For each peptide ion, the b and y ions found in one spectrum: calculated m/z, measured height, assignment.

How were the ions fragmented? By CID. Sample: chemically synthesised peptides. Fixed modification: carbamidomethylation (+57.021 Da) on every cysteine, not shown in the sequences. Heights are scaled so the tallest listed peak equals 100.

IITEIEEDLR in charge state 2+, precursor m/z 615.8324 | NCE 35
<175.119, 1> (y1)
<227.175, 12> (b2)
<288.203, 15> (y2)
<328.223, 5> (b3)
<331.161, 1> (y5++)
<387.703, 1> (y6++)
<403.230, 6> (y3)
<452.225, 1> (y7++)
<457.266, 11> (b4)
<502.748, 21> (y8++)
<532.273, 14> (y4)
<559.290, 2> (y9++)
<570.350, 13> (b5)
<661.315, 37> (y5)
<699.392, 7> (b6)
<774.399, 26> (y6)
<828.435, 4> (b7)
<903.442, 14> (y7)
<943.462, 11> (b8)
<1004.490, 100> (y8)
<1056.546, 3> (b9)
<1117.573, 2> (y9)

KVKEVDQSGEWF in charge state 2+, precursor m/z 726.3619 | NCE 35
<228.171, 2> (b2)
<350.205, 1> (b6++)
<352.166, 27> (y2)
<356.266, 7> (b3)
<414.235, 1> (b7++)
<481.208, 1> (y3)
<485.308, 5> (b4)
<486.261, 1> (b9++)
<538.230, 2> (y4)
<550.783, 12> (b10++)
<584.377, 31> (b5)
<612.780, 7> (y10++)
<625.262, 12> (y5)
<643.822, 96> (b11++)
<662.314, 1> (y11++)
<699.404, 66> (b6)
<753.320, 19> (y6)
<827.462, 27> (b7)
<868.347, 14> (y7)
<914.494, 20> (b8)
<967.416, 5> (y8)
<971.516, 10> (b9)
<1096.458, 5> (y9)
<1100.558, 100> (b10)
<1224.553, 14> (y10)
<1286.638, 4> (b11)
<1323.622, 10> (y11)

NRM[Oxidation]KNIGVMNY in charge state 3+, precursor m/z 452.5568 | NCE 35
<136.079, 11> (b2++)
<182.081, 21> (y1)
<271.151, 1> (b2)
<273.644, 1> (b4++)
<296.124, 11> (y2)
<330.666, 1> (b5++)
<387.208, 6> (b6++)
<415.719, 4> (b7++)
<418.187, 2> (b3)
<427.165, 9> (y3)
<465.253, 41> (b8++)
<526.233, 1> (y4)
<530.773, 38> (b9++)
<543.260, 1> (y9++)
<546.282, 1> (b4)
<583.254, 1> (y5)
<587.795, 100> (b10++)
<621.310, 1> (y10++)
<660.325, 1> (b5)
<696.339, 1> (y6)
<773.409, 1> (b6)
<830.430, 1> (b7)
<929.499, 1> (b8)
<1060.539, 1> (b9)

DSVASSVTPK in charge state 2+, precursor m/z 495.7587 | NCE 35
<147.113, 1> (y1)
<203.066, 7> (b2)
<244.166, 17> (y2)
<266.160, 1> (y5++)
<302.135, 18> (b3)
<309.676, 1> (y6++)
<345.195, 30> (y7++)
<345.213, 30> (y3)
<373.172, 21> (b4)
<394.729, 13> (y8++)
<438.245, 3> (y9++)
<444.282, 8> (y4)
<460.204, 7> (b5)
<531.314, 17> (y5)
<547.236, 3> (b6)
<618.346, 50> (y6)
<646.304, 9> (b7)
<689.383, 100> (y7)
<747.352, 16> (b8)
<788.451, 19> (y8)
<844.405, 2> (b9)
<875.483, 1> (y9)

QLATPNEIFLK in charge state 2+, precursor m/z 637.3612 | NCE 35
<242.150, 5> (b2)
<260.197, 2> (y2)
<313.187, 4> (b3)
<325.200, 1> (y5++)
<407.265, 6> (y3)
<414.235, 4> (b4)
<430.747, 16> (y7++)
<481.271, 16> (y8++)
<511.287, 1> (b5)
<516.790, 1> (y9++)
<520.349, 4> (y4)
<573.332, 2> (y10++)
<625.330, 1> (b6)
<649.392, 1> (y5)
<754.373, 1> (b7)
<763.435, 1> (y6)
<860.488, 100> (y7)
<867.457, 1> (b8)
<961.535, 13> (y8)
<1014.525, 1> (b9)
<1032.572, 21> (y9)
<1127.609, 1> (b10)
<1145.656, 1> (y10)

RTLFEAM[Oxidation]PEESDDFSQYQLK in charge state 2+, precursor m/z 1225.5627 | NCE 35
<371.240, 4> (b3)
<388.255, 3> (y3)
<518.309, 7> (b4)
<551.319, 18> (y4)
<647.351, 34> (b5)
<654.300, 6> (b11++)
<679.377, 6> (y5)
<680.307, 4> (y11++)
<718.388, 25> (b6)
<744.828, 1> (y12++)
<766.409, 15> (y6)
<769.327, 3> (b13++)
<842.862, 2> (b14++)
<865.424, 66> (b7)
<886.378, 1> (b15++)
<902.391, 1> (y15++)
<913.478, 100> (y7)
<950.407, 3> (b16++)
<962.476, 2> (b8)
<1028.505, 81> (y8)
<1031.939, 8> (b17++)
<1091.519, 23> (b9)
<1147.512, 2> (y19++)
<1230.564, 8> (y10)
<1307.594, 6> (b11)
<1359.606, 42> (y11)
<1422.621, 36> (b12)
<1488.649, 2> (y12)
<1537.647, 54> (b13)
<1585.702, 40> (y13)
<1684.716, 19> (b14)
<1732.737, 6> (y14)
<1771.748, 5> (b15)
<1803.774, 14> (y15)
<1899.807, 10> (b16)
<1932.817, 2> (y16)

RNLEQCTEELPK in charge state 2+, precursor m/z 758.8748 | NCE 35
<244.166, 22> (y2)
<271.151, 1> (b2)
<357.250, 8> (y3)
<384.235, 2> (b3)
<401.187, 1> (b6++)
<451.711, 1> (b7++)
<486.292, 8> (y4)
<502.740, 1> (y8++)
<513.278, 11> (b4)
<516.232, 2> (b8++)
<567.261, 1> (y9++)
<580.754, 4> (b9++)
<615.335, 2> (y5)
<623.803, 1> (y10++)
<637.296, 1> (b10++)
<641.337, 7> (b5)
<680.824, 1> (y11++)
<685.822, 1> (b11++)
<716.383, 2> (y6)
<801.367, 5> (b6)
<876.413, 2> (y7)
<902.415, 6> (b7)
<1004.472, 6> (y8)
<1031.458, 22> (b8)
<1133.514, 2> (y9)
<1160.500, 45> (b9)
<1246.598, 6> (y10)
<1273.584, 100> (b10)
<1360.641, 2> (y11)

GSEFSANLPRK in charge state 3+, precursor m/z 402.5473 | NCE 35
<145.061, 8> (b2)
<147.113, 1> (y1)
<152.111, 1> (y2++)
<257.179, 3> (y4++)
<274.103, 3> (b3)
<314.200, 2> (y5++)
<349.719, 12> (y6++)
<393.235, 27> (y7++)
<400.267, 1> (y3)
<421.172, 2> (b4)
<466.769, 63> (y8++)
<508.204, 2> (b5)
<513.351, 1> (y4)
<530.265, 1> (b10++)
<531.291, 100> (y9++)
<574.807, 1> (y10++)
<579.241, 1> (b6)
<627.394, 1> (y5)
<693.284, 1> (b7)
<698.431, 1> (y6)
<806.368, 1> (b8)

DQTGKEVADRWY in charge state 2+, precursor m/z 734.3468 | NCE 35
<244.093, 15> (b2)
<330.153, 1> (b6++)
<345.140, 11> (b3)
<368.160, 8> (y2)
<402.162, 4> (b4)
<405.201, 1> (y6++)
<415.206, 1> (b8++)
<524.262, 95> (y3)
<530.257, 6> (b5)
<533.769, 12> (y8++)
<550.770, 28> (b10++)
<562.280, 18> (y9++)
<612.804, 80> (y10++)
<639.289, 30> (y4)
<643.810, 41> (b11++)
<659.299, 51> (b6)
<676.833, 100> (y11++)
<710.326, 84> (y5)
<758.368, 17> (b7)
<809.394, 77> (y6)
<829.405, 9> (b8)
<938.437, 94> (y7)
<944.432, 39> (b9)
<1066.532, 18> (y8)
<1100.533, 11> (b10)
<1123.553, 38> (y9)
<1224.601, 23> (y10)
<1286.612, 1> (b11)

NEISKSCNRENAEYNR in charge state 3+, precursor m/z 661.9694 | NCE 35
<226.616, 9> (y3++)
<244.093, 32> (b2)
<289.162, 1> (y2)
<326.656, 1> (y5++)
<357.177, 19> (b3)
<410.187, 3> (b7++)
<444.209, 5> (b4)
<448.199, 3> (y7++)
<452.225, 22> (y3)
<467.208, 4> (b8++)
<526.249, 2> (y8++)
<545.259, 5> (b9++)
<572.304, 5> (b5)
<581.268, 38> (y4)
<583.271, 10> (y9++)
<609.780, 10> (b10++)
<702.320, 2> (b12++)
<706.802, 99> (y11++)
<766.348, 11> (y6)
<766.842, 11> (b13++)
<770.850, 44> (y12++)
<870.908, 100> (y14++)
<895.390, 10> (y7)
<905.395, 10> (b15++)
<933.409, 1> (b8)
<1051.492, 3> (y8)
<1089.511, 1> (b9)

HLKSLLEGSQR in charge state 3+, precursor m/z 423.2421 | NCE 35
<126.079, 1> (b2++)
<152.092, 1> (y2++)
<175.119, 5> (y1)
<190.126, 1> (b3++)
<195.608, 1> (y3++)
<224.119, 3> (y4++)
<233.642, 1> (b4++)
<251.150, 17> (b2)
<288.640, 2> (y5++)
<290.184, 5> (b5++)
<303.178, 4> (y2)
<345.182, 6> (y6++)
<346.726, 25> (b6++)
<379.245, 7> (b3)
<390.210, 13> (y3)
<401.725, 3> (y7++)
<411.248, 36> (b7++)
<439.758, 3> (b8++)
<445.241, 1> (y8++)
<447.231, 100> (y4)
<466.277, 3> (b4)
<483.274, 2> (b9++)
<509.288, 20> (y9++)
<547.304, 2> (b10++)
<565.830, 17> (y10++)
<576.274, 86> (y5)
<579.361, 9> (b5)
<689.358, 10> (y6)
<692.445, 7> (b6)
<802.442, 1> (y7)
<821.488, 1> (b7)
<878.509, 1> (b8)
<889.474, 3> (y8)
<965.541, 1> (b9)